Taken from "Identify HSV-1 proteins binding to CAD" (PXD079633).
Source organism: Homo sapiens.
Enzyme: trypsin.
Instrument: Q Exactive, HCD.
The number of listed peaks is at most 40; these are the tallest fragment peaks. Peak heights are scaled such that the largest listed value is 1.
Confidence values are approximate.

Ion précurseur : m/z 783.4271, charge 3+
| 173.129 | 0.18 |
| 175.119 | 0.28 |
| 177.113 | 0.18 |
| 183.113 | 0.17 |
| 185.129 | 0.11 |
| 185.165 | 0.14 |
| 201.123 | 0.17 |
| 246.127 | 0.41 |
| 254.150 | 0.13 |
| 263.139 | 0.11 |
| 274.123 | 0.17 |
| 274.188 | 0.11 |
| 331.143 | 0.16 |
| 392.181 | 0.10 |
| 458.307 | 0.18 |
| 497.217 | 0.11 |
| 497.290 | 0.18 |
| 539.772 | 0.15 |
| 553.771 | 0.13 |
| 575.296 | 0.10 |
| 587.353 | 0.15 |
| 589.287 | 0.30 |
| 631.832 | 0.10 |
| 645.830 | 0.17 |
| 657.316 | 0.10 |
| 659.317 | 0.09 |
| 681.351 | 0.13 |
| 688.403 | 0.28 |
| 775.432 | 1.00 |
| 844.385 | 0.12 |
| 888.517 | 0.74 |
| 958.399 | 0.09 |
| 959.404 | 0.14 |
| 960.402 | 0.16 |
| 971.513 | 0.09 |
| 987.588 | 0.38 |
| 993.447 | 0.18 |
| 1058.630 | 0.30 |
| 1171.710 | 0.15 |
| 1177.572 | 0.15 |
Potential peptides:
#1 C[Carbamidomethyl]LGFSDK[Carbamidomethyl]QIALAVLSTELAVR (low, 55%)
#2 C[Carbamidomethyl]LGFSD[Carbamidomethyl]KQIALAVLSTELAVR (very low, 20%)
Assigned peaks, taking the likeliest candidate: 173.13 -> LS-CO internal, 175.12 -> y1, 183.11 -> LS-H2O internal, 185.13 -> IA internal, 201.12 -> LS internal, 246.13 -> a2, 274.12 -> b2, 274.19 -> y2, 331.14 -> b3, 458.31 -> y4, 553.77 -> b9^2, 587.35 -> y5, 589.29 -> b10^2, 645.83 -> b11^2, 681.35 -> b12^2, 688.40 -> y6, 775.43 -> y7, 888.52 -> y8, 987.59 -> y9, 993.45 -> b8, 1058.63 -> y10, 1171.71 -> y11, 1177.57 -> b10